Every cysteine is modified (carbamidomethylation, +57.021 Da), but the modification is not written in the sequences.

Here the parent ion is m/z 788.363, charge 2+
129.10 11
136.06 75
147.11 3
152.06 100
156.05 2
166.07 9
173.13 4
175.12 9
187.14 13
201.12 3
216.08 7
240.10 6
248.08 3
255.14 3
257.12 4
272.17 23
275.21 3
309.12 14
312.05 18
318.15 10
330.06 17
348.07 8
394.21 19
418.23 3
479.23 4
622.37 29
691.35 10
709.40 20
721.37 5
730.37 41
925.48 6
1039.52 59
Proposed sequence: QQS[+79.9663]LGGSESPGPVPR
Assignment confidence: 0.99
Chemical formula: C62H103N20O26P
Monoisotopic mass: 1574.7090 Da
Matched intensity: 29%
Bond coverage: 7 of 14
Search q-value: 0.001
Organism: Mus musculus
Precursor neutral mass: 1574.711 Da
Order not shown by the fragments: S3-L4, S7-E8, P10-V13
Peak assignments: y1 175.12, b2-NH3 240.10, y2-NH3 255.14, b2 257.12, y2 272.17, y6 622.37, y7 709.40, y9 925.48, y11 1039.52

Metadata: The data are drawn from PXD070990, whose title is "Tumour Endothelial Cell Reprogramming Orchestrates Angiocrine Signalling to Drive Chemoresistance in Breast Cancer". The material is from Mus musculus. Cells lysed in 8 M urea, reduced, alkylated, trypsin-bead digested, C18 desalted; phosphopeptides enriched with TiO2; label-free LC-MS/MS on Q Exactive, Mascot search, Pescal quantification. Peptides were produced with trypsin as the protease. These spectra were measured on Q Exactive.